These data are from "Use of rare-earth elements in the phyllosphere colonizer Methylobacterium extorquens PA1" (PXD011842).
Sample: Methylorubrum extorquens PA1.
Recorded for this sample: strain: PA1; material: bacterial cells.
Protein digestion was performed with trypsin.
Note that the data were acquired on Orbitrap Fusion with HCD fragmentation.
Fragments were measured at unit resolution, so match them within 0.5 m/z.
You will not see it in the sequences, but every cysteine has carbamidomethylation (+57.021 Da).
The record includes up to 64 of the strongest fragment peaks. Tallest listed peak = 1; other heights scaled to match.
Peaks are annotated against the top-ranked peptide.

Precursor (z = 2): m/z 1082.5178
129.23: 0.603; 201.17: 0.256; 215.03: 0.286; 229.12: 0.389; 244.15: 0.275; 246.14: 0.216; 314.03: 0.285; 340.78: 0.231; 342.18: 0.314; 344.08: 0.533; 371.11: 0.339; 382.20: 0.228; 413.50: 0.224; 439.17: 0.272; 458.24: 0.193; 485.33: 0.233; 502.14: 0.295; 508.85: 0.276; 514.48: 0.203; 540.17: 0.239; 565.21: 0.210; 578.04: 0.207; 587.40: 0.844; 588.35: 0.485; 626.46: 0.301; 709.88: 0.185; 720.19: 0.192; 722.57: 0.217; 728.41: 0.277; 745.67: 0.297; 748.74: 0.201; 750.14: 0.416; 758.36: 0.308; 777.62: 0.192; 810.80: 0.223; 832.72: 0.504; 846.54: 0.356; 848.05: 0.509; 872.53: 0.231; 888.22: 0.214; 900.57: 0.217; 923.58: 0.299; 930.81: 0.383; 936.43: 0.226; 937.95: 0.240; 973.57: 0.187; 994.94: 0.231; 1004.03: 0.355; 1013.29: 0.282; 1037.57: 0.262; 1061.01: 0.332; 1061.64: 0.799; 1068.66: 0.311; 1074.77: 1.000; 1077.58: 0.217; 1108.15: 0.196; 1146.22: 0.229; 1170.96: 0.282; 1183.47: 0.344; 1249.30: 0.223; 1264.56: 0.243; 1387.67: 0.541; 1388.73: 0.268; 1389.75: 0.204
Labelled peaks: y1-H2O 129.23, a2 201.17, b2 229.12, y2 246.14, b3 344.08, y7-NH3 728.41, y8 846.54, b8-NH3 888.22, b9 1068.66, y13 1387.67, y13 13C 1388.73
Shortlist: {"DIDDFK[Carbamyl]AGYSYTAAPM[Oxidation]IVK": "40%"}